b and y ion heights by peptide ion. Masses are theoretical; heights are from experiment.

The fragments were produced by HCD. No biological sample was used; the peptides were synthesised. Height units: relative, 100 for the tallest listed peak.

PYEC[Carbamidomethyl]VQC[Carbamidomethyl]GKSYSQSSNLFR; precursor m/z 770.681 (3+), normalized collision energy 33
938.469/100.0(y8) 1188.564/82.1(y10) 261.123/75.0(b2) 723.378/64.3(y6)
390.166/51.8(b3) 1025.459/51.8(y17^2) 1101.532/48.2(y9) 960.938/39.3(y16^2)
1106.991/39.3(y18^2) 851.437/35.7(y7) 550.197/33.9(b4) 175.119/30.3(y1)
767.359/30.3(y13^2) 636.346/26.8(y5) 1373.681/23.2(y12) 880.923/19.6(y15^2)
322.187/17.9(y2) 831.389/17.9(y14^2) 649.265/16.1(b5) 777.324/14.3(b6)
1533.711/14.3(y13) 549.314/12.5(y4) 435.271/10.7(y3) 687.344/10.7(y12^2)
1316.659/8.9(y11) 658.833/7.1(y11^2) 605.255/5.4(b10^2) 937.354/5.4(b7)
994.376/5.4(b8) 1661.770/3.6(y14) 794.332/1.8(b13^2) 1122.471/1.8(b9)

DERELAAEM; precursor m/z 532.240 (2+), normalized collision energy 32
785.379/100.0(b7) 914.421/82.0(b8) 150.058/76.0(y1) 714.342/72.0(b6)
643.305/22.0(b5) 530.221/8.0(b4) 279.101/6.0(y2) 401.178/5.0(b3)
357.674/3.0(b6^2) 819.403/3.0(y7) 245.077/2.0(b2) 350.138/2.0(y3)
393.193/2.0(b7^2) 322.156/1.0(b5^2)

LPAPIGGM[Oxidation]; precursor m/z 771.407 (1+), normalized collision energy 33
490.233/100.0(y5) 211.144/26.0(b2) 280.096/22.0(y3) 379.234/20.0(b4)
658.323/16.0(y7) 282.181/14.0(b3) 561.270/12.0(y6) 166.053/9.0(y1)
492.318/8.0(b5) 393.180/6.0(y4) 223.075/5.0(y2) 549.340/4.0(b6)

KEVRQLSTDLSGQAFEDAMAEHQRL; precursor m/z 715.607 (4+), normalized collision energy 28
529.285/100.0(b9^2) 709.330/75.6(y12^2) 845.386/75.6(y15^2) 911.108/68.6(y24^3)
801.870/61.6(y14^2) 753.400/50.0(y6) 901.928/47.7(y16^2) 673.812/44.2(y11^2)
585.828/41.9(b10^2) 757.402/40.7(b14^2) 553.320/38.4(y4) 629.344/38.4(b11^2)
721.884/38.4(b13^2) 682.363/37.2(y5) 416.262/27.9(y3) 884.441/26.7(y7)
1057.564/22.1(b9) 478.243/19.8(y8^2) 955.478/19.8(y8) 988.490/19.8(b18^2)
600.277/18.6(y10^2) 773.359/17.4(y13^2) 952.971/17.4(b17^2) 657.854/16.3(b12^2)
277.164/15.1(y4^2) 421.248/15.1(b7^2) 1070.505/15.1(y9) 830.936/14.0(b15^2)
1199.547/14.0(y10) 868.094/12.8(y23^3) 288.203/11.6(y2) 442.724/11.6(y7^2)
535.756/10.5(y9^2) 959.442/10.5(y17^2) 1170.648/10.5(b10) 132.102/9.3(y1)
377.204/9.3(y6^2) 471.772/8.1(b8^2) 841.489/8.1(b7) 1053.481/8.1(y19^2)
377.732/5.8(b6^2) 1346.616/5.8(y11) 601.621/4.7(y16^3) 641.373/4.7(b5)
341.685/3.5(y5^2)

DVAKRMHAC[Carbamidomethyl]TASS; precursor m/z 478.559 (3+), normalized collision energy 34
106.050/100.0(y1) 193.082/73.0(y2) 585.779/64.0(b10^2) 535.255/48.0(b9^2)
621.298/46.0(b11^2) 455.240/28.0(b8^2) 215.103/21.0(b2) 664.814/16.0(b12^2)
419.721/14.0(b7^2) 838.435/10.0(b7) 286.140/6.0(b3) 909.472/6.0(b8)

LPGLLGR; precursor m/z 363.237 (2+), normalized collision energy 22
306.695/100.0(y6^2) 515.330/21.0(y5) 612.383/15.0(y6) 211.144/4.0(b2)
345.224/4.0(y3) 268.166/2.0(b3) 458.309/2.0(y4) 232.140/1.0(y2)

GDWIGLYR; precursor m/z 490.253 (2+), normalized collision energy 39
508.288/100.0(y4) 621.372/43.0(y5) 175.119/26.0(y1) 338.182/8.0(y2)
359.135/7.0(b3) 807.451/7.0(y6) 451.266/6.0(y3) 173.056/4.0(b2)

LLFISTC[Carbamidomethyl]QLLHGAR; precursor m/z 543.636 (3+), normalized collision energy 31
571.790/100.0(y10^2) 227.175/55.0(b2) 701.867/54.0(y12^2) 628.332/43.0(y11^2)
440.236/42.0(y4) 1142.573/41.0(y10) 553.320/32.0(y5) 303.178/31.0(y3)
528.274/28.0(y9^2) 666.405/26.0(y6) 794.463/26.0(y7) 477.751/22.0(y8^2)
954.494/22.0(y8) 374.244/15.0(b3) 1055.542/12.0(y9) 175.119/8.0(y1)
758.409/6.0(y13^2) 246.156/3.0(y2) 397.735/2.0(y7^2) 1255.658/2.0(y11)
220.622/1.0(y4^2) 333.706/1.0(y6^2) 963.497/1.0(b8)

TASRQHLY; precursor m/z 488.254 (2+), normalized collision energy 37
681.343/100.0(b6) 341.175/39.0(b6^2) 544.284/25.0(b5) 803.416/20.0(y6)
182.081/17.0(y1) 416.225/16.0(b4) 173.092/11.0(b2) 295.165/11.0(y2)
397.717/7.0(b7^2) 874.453/7.0(y7) 432.224/4.0(y3) 437.730/3.0(y7^2)
794.427/3.0(b7) 716.384/2.0(y5) 272.646/1.0(b5^2)

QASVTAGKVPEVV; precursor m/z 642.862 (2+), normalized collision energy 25
443.250/100.0(y4) 899.520/83.0(y9) 200.103/58.0(b2) 584.322/53.0(b12^2)
727.435/51.0(y7) 842.473/47.0(b9) 798.472/46.0(y8) 1085.620/41.0(y11)
217.155/31.0(y2) 534.788/28.0(b11^2) 287.135/22.0(b3) 386.203/18.0(b4)
1068.568/17.0(b11) 998.588/16.0(y10) 542.318/11.0(y5) 118.086/9.0(y1)
487.251/9.0(b5) 743.405/7.0(b8) 558.288/6.0(b6) 670.413/6.0(y6)
1156.657/4.0(y12) 1167.637/4.0(b12) 450.263/3.0(y9^2) 615.310/3.0(b7)
346.197/2.0(y3) 499.798/2.0(y10^2) 543.314/2.0(y11^2) 939.526/1.0(b10)